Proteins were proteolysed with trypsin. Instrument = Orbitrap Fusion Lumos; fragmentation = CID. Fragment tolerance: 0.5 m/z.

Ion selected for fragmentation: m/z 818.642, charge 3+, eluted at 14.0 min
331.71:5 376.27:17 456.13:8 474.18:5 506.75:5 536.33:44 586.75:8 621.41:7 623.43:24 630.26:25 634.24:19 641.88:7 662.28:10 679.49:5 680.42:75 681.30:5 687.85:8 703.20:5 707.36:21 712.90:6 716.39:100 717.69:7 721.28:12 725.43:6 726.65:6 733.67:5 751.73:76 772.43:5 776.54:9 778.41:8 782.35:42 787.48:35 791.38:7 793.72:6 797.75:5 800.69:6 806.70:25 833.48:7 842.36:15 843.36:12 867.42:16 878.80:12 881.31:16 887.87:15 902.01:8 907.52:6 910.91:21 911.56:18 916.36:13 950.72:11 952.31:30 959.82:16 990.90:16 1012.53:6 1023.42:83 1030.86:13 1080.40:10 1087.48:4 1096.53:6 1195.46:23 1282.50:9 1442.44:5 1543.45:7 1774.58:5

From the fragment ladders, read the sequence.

The precursor m/z of 818.642 at charge 3+ translates to a neutral mass of 2452.904 Da.

Series: y; read from: C-terminus; start: water plus a proton (19.018):
y2 536.33: +517.31 = a gap consistent with C(+57.02) + K(+229.16)
y3 623.43: +87.10 = S
y4 680.42: +56.99 = G
y6 911.56: +231.14 = a gap consistent with A + C(+57.02)
y7 1012.53: +100.97 = T
Remainder from the last y ion to MH+: 1441.38 = residues not identified by this step

With a proton (1.007) as the starting point, the b ladder from the N-terminus reads:
b(n) 474.18: +473.17 = residues not identified by this step
b(n) 634.24: +160.06 = C(+57.02)
b(n) 721.28: +87.04 = S
b(n) 881.31: +160.03 = C(+57.02)
b(n) 952.31: +71.00 = A
b(n) 1023.42: +71.11 = A
b(n) 1080.40: +56.98 = G
b(n) 1195.46: +115.06 = D
b(n) 1282.50: +87.04 = S
b(n) 1442.44: +159.94 = C(+57.02)
b(n) 1543.45: +101.01 = T
b(n) 1774.58: +231.13 = a gap consistent with A + C(+57.02)

The steps fix (473.17 Da)C(+57.02)SC(+57.02)AAGDSC(+57.02)T(231.13 Da)GS(517.31 Da), where a mass stands for residues that they leave open.

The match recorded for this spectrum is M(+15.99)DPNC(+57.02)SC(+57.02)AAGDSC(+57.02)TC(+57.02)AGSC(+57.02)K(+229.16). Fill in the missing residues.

The gap of 473.17 is M(+15.99)DPN, calculated 473.158.
The gap of 231.13 is C(+57.02)A, calculated 231.068.
The gap of 517.31 is C(+57.02)K(+229.16), calculated 517.289.
Total: 2452.905 Da calculated, 2452.904 Da from the precursor.

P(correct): 98%
Explained peaks: 376.27 [y1+ or y5++]; 474.18 [b4+]; 506.75 [y7++]; 536.33 [y2+]; 586.75 [y8++]; 623.43 [y3+]; 630.26 [y9++]; 634.24 [b5+]; 641.88 [b12++]; 680.42 [y4+]; 681.30 [y4+ M+1]; 687.85 [y10++]; 703.20 [b6-H2O+]; 707.36 [y11-H2O++]; 712.90 [b13-H2O++]; 716.39 [y11++]; 721.28 [b6+]; 751.73 [y12++]; 772.43 [b14++]; 778.41 [y13-H2O++]; 787.48 [y13++]; 867.42 [y14++]; 878.80 [b16-H2O++]; 881.31 [b7+]; 887.87 [b16++]; 902.01 [y15-H2O++]; 907.52 [b17-H2O++]; 910.91 [y15++]; 911.56 [y6+]; 916.36 [b17++]; 952.31 [b8+]; 959.82 [b18++]; 990.90 [y16++]; 1012.53 [y7+]; 1023.42 [b9+]; 1030.86 [b19-H2O++]; 1080.40 [b10+]; 1087.48 [y18-H2O++]; 1096.53 [y18++]; 1195.46 [b11+]; 1282.50 [b12+]; 1442.44 [b13+]; 1543.45 [b14+]; 1774.58 [b16+]